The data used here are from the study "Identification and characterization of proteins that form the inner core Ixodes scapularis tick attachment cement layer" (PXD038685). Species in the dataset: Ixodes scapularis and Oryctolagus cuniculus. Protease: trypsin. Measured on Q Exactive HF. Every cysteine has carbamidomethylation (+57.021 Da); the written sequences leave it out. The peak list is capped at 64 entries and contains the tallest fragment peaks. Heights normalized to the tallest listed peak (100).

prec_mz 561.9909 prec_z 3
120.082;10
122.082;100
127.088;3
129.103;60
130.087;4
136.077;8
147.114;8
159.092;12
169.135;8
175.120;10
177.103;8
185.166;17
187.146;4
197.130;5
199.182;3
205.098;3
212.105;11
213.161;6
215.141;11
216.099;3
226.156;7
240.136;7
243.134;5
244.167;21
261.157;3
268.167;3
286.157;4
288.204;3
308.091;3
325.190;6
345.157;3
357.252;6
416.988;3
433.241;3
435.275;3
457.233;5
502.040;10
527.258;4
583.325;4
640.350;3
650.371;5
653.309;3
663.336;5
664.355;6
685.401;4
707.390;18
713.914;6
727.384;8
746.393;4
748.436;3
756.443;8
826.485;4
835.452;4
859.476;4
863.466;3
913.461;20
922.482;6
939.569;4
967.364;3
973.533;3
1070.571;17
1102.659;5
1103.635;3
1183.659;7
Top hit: (ac)-SKPNIYLTRPDIPK, good
Molecular formula: C77H126N20O22 | Source protein: Glyoxylate reductase/hydroxypyruvate reductase (8031760, B7PV15) | Residues: 2-15 | Organism: Ixodes scapularis | Measured neutral mass: 1682.951 Da
Peaks accounted for: 129.103 is y1-H2O; 244.167 is y2; 727.384 is b6-H2O; 136.077 is immonium Y; 147.114 is y1; 240.136 is b2-H2O; 226.156 is y2-H2O; 664.355 is b11++; 713.914 is y12++; 357.252 is y3; 939.569 is y8; 826.485 is y7; 130.087 is y1-NH3